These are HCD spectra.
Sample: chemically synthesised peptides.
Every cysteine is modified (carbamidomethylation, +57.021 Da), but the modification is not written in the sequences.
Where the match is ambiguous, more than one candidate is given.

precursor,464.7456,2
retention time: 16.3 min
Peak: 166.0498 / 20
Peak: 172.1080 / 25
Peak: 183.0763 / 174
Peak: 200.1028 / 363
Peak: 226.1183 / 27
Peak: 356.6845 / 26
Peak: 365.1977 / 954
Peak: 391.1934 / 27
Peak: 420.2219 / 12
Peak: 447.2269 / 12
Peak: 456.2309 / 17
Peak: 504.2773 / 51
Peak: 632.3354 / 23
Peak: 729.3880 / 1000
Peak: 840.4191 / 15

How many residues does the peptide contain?
Length: 8 residues.

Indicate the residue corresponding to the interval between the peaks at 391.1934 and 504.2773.
Observed 113.0839, residue mass 113.0841, matched to leucine or isoleucine (L/I).

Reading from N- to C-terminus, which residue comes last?
Arginine (R)

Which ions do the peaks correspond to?
  391.19 y3 +SER
  504.28 y4 +L
  632.34 y5 +Q
  729.39 y6 +P
  365.20 y6^2
  200.10 b2 +AQ
  356.68 y6-17^2
  840.42 y7-17
  420.22 y7-18^2
  183.08 b2-17
  172.11 a2
  456.23 prec-17^2
  226.12 int(QP)

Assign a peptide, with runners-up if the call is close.
AQPQLSER - 99%